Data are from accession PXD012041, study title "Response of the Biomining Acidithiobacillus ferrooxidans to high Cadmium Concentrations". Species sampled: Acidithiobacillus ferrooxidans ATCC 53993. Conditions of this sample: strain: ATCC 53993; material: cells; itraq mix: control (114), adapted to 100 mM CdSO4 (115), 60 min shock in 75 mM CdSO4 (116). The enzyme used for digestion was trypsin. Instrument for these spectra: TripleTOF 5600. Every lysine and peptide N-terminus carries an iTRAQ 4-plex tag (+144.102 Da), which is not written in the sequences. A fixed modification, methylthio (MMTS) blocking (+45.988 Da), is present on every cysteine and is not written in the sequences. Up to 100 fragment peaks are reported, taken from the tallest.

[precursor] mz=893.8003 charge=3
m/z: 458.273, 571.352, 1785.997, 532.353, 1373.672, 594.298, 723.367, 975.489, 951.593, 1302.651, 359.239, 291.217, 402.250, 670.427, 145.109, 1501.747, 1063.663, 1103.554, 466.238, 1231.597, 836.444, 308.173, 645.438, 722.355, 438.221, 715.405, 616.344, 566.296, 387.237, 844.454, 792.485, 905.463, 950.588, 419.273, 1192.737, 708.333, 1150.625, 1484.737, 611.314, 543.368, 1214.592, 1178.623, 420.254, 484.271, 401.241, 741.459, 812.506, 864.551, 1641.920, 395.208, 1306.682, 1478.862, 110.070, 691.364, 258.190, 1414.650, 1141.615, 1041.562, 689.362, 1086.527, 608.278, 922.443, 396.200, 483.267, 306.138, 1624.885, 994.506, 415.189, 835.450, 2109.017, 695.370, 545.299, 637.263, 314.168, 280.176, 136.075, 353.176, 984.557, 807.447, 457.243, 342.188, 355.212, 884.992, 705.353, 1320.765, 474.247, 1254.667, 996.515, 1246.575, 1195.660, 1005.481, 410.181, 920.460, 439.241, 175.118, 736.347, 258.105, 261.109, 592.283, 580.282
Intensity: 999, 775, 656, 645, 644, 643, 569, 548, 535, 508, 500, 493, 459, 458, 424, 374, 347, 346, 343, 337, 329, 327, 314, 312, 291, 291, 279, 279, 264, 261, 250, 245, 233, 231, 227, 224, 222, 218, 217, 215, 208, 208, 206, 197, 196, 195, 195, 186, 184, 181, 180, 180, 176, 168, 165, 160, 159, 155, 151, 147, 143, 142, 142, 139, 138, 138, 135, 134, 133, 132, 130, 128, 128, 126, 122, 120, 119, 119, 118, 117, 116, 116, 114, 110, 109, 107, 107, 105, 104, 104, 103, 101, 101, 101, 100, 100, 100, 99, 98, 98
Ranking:
* LEAIVAAGDGHQAAQQMEVAADALR 99%
Calculated monoisotopic mass: 2678.3568 Da
Error: +8.3 ppm
Share of listed intensity explained: 42%
Backbone bonds with an ion: 21 of 24
Protein match: Energy-dependent translational throttle protein EttA (ettA, A0A2W1K1M4)
Organism: Acidithiobacillus ferrooxidans
Precursor neutral mass: 2678.379 Da
Order taken from the database: G8-D9, A21-D22, A23-L24
Fragment assignments: 110.07: imm H, 145.11: intact tag, 175.12: y1, 258.19: b1, 314.17: internal EAI, 359.24: y3, 387.24: b2, 457.24: y4-NH3, 458.27: b3, 545.30: y5, 571.35: b4, 616.34: y6, 670.43: b5, 689.36: b13²⁺, 715.41: y7, 741.46: b6, 812.51: b7, 844.45: y8, 975.49: y9, 984.56: b9, 1005.48: y20²⁺, 1041.56: b10, 1086.53: y10-NH3, 1103.55: y10, 1150.63: a11, 1178.62: b11, 1214.59: y11-NH3, 1231.60: y11, 1302.65: y12, 1306.68: b12, 1373.67: y13, 1484.74: y14-NH3, 1501.75: y14, 2109.02: y21